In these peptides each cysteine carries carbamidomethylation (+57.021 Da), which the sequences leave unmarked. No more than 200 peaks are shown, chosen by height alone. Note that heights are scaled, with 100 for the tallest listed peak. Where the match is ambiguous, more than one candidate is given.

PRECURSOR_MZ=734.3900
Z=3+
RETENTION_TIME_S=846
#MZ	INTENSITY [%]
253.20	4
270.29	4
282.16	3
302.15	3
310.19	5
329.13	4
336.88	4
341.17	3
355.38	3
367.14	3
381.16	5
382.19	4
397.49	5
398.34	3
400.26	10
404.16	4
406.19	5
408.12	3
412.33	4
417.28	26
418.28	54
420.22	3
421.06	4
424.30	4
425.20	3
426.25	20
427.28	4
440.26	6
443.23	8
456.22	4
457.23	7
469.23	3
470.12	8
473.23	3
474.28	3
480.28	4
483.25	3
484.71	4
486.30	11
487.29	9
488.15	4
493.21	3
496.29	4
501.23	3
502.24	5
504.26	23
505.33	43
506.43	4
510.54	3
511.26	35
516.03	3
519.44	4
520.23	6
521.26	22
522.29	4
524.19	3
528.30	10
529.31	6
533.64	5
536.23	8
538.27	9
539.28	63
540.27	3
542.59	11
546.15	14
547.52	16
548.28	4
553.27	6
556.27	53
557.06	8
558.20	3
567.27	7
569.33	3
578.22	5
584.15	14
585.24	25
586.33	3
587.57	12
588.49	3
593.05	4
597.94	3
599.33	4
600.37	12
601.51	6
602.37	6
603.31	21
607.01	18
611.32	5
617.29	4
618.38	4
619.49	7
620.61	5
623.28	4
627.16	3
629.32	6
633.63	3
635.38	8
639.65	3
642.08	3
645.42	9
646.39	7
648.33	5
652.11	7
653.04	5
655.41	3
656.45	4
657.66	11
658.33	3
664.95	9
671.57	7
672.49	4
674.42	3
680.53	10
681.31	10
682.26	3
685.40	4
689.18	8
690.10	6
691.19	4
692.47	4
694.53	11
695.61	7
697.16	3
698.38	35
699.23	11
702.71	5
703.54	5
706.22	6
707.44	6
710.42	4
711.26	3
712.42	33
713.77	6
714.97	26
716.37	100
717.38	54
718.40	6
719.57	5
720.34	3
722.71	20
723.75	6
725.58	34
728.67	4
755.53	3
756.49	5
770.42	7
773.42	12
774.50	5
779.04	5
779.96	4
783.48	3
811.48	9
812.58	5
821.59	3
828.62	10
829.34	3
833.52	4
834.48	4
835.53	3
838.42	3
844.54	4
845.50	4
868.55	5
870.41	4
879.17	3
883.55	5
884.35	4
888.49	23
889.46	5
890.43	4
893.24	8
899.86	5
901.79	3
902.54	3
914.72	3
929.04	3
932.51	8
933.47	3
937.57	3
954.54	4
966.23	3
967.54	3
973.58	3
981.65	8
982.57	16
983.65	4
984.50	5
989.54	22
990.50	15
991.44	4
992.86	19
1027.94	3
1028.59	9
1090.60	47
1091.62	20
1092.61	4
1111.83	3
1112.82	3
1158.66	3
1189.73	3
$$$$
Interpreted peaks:
418.28: y4
645.42: y6 +VQ
773.42: y7 +Q
888.49: y8 +D
989.54: y9 +T
1090.60: y10 +T
1189.73: y11 +V
270.29: b2 +LR
712.42: b6
811.48: b7 +V
868.55: b8 +G
556.27: b11 2+ +SGV
607.01: b12 2+ +T
657.66: b13 2+ +T
714.97: b14 2+ +D
828.62: b16 2+ +QV
992.86: b19 2+ +QAE
400.26: y4-H2O
528.30: y5-H2O
694.53: b6-H2O
547.52: b11-H2O 2+
546.15: y10 2+ or y5
774.50: y7 13C
812.58: b7 13C
889.46: y8 13C
990.50: y9 13C
1091.62: y10 13C
Candidate: LREGKQVGSGVTTDQVQAEAK (0.99)
Modifications: none; Theoretical neutral mass: 2200.1448 Da; Intensity explained: 27%; Cleavages seen: 13 of 20; Residues whose order the peaks leave open: L1-R2, E3-Q6, S9-G10, A18-E19, A20-K21

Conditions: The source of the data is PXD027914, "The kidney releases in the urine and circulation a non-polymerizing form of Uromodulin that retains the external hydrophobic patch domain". Sample source (organism): Homo sapiens. Experimental condition: method: Orbitrap Fusion Lumos, chymotrypsin digest, CID. Digestion was done with chymotrypsin. Fragmentation | CID. Fragment masses are of low resolution, good to about 0.5 m/z.